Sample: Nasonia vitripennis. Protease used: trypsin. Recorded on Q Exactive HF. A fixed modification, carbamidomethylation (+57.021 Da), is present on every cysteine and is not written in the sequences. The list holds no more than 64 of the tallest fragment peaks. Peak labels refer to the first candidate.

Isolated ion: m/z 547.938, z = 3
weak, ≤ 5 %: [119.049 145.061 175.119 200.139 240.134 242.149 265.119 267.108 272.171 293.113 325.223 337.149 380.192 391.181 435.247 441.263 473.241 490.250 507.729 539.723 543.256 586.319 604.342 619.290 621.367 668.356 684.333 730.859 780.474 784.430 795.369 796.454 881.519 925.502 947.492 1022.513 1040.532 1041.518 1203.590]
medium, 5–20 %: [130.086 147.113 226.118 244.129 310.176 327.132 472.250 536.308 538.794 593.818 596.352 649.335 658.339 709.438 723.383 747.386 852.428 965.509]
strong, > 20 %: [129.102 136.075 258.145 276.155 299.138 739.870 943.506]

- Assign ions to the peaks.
  147.113 y1, 276.155 y2, 391.181 y3, 490.250 y4, 619.290 y5, 747.386 y6, 943.506 y8, 536.308 y9++, 593.818 y10++, 658.339 y11++, 739.870 y12++, 327.132 b2, 129.102 y1-H2O, 130.086 y1-NH3, 258.145 y2-H2O, 925.502 y8-H2O, 649.335 y11-H2O++, 730.859 y12-H2O++, 299.138 a2, 244.129 DK internal, 265.119 YE-CO internal, 293.113 YE internal, 325.223 KPV internal, 668.356 PVKEVD internal, 136.075 imm. Y

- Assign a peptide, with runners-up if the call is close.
  1. YYEDKPVKEVDEK (prob. 99%)